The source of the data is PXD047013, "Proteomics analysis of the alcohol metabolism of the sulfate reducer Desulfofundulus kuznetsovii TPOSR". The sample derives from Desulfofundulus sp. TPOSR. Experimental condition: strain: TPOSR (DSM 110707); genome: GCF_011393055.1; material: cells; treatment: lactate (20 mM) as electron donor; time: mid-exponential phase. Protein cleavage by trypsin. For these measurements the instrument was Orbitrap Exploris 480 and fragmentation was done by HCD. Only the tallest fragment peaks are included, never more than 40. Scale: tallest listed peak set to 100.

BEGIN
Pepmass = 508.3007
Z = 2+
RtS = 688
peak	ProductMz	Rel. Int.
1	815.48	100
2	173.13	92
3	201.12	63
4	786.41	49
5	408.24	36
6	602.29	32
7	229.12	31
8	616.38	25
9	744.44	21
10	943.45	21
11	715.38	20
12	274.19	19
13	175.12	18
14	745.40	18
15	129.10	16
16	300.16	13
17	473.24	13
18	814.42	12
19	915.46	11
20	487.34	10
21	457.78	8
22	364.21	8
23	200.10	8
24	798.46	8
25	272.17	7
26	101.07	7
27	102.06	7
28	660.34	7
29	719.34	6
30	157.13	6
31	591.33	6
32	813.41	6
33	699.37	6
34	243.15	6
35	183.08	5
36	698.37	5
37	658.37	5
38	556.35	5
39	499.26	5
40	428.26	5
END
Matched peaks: 175.12 is y1, 487.34 is y4, 616.38 is y5, 744.44 is y6, 815.48 is y7, 408.24 is y7(2+), 457.78 is y8(2+), 201.12 is b2, 364.21 is y6-NH3(2+), 798.46 is y7-NH3, 173.13 is a2, 200.10 is internal AQ, 101.07 is Imm-Q, 102.06 is Imm-E
Interpretation: TVAQEALKR
Match probability: 0.99
Modified residues: none; Molecular formula: C43H78N14O14; Monoisotopic mass: 1014.5822 Da; Error: +4.6 ppm; Intensity explained: 55%; Bonds covered: 6 of 8; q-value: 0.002; Measured neutral mass: 1014.587 Da; Residues whose order the peaks leave open: A6-K8
Another precursor seems to contribute: VEAIESNPR (2+, m/z 507.77): 229.12 is b2, 300.16 is b3, 602.29 is y5, 715.38 is y6, 786.41 is y7, 915.46 is y8